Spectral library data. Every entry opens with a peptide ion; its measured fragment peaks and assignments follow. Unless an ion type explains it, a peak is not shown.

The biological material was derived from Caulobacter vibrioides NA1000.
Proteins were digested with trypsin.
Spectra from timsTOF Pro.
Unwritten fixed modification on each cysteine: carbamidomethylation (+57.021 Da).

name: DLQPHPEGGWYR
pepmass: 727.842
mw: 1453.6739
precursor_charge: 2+
ms2:
- [201.123, 38, "a(2)"]
- [242.150, 28, "LQ internal"]
- [301.130, 26, "GGW internal"]
- [357.179, 88, "b(3)"]
- [563.293, 58, "a(5)"]
- [574.266, 26, "b(5)-NH3"]
- [591.289, 64, "b(5)"]
- [605.280, 82, "y(10)-NH3^2"]
- [638.304, 67, "y(5)"]
- [846.406, 26, "a(8)"]
- [864.400, 392, "y(7)"]
- [874.405, 55, "b(8)"]
- [1098.514, 999, "y(9)"]
- [1226.572, 142, "y(10)"]
- [1339.645, 106, "y(11)"]
Estimated confidence: almost certain

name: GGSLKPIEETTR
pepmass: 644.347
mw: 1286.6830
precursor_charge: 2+
ms2:
- [297.153, 44, "b(4)-H2O"]
- [315.164, 27, "b(4)"]
- [377.213, 10, "y(3)"]
- [478.762, 10, "y(8)-NH3^2"]
- [506.254, 19, "y(4)"]
- [587.335, 11, "y(10)^2"]
- [635.301, 30, "y(5)"]
- [653.404, 11, "b(7)"]
- [845.436, 414, "y(7)"]
- [973.534, 66, "y(8)"]
- [1287.691, 999, "prec"]
Estimated confidence: almost certain

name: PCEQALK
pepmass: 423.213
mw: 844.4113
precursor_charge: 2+
ms2:
- [258.088, 255, "b(2)"]
- [331.234, 68, "y(3)"]
- [387.135, 101, "b(3)"]
- [418.138, 446, "CEQ internal"]
- [459.288, 240, "y(4)"]
- [489.176, 268, "CEQA internal"]
- [515.190, 510, "b(4)"]
- [558.236, 64, "a(5)"]
- [586.230, 305, "b(5)"]
- [588.335, 241, "y(5)"]
- [730.362, 66, "y(6)-H2O"]
- [748.364, 999, "y(6)"]
Estimated confidence: highly likely

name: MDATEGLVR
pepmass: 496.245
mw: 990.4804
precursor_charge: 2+
ms2:
- [219.079, 82, "a(2)"]
- [247.073, 195, "b(2)"]
- [257.161, 40, "y(2)-NH3"]
- [274.185, 30, "y(2)"]
- [318.108, 114, "b(3)"]
- [364.206, 31, "y(7)-H2O^2"]
- [387.268, 31, "y(3)"]
- [391.164, 32, "a(4)"]
- [419.155, 34, "b(4)"]
- [427.272, 48, "y(4)-NH3"]
- [444.291, 778, "y(4)"]
- [555.322, 120, "y(5)-H2O"]
- [573.334, 650, "y(5)"]
- [656.366, 70, "y(6)-H2O"]
- [657.346, 29, "y(6)-NH3"]
- [674.383, 725, "y(6)"]
- [727.416, 163, "y(7)-H2O"]
- [728.402, 58, "y(7)-NH3"]
- [745.419, 999, "y(7)"]
- [842.435, 142, "y(8)-H2O"]
- [860.447, 937, "y(8)"]
Estimated confidence: almost certain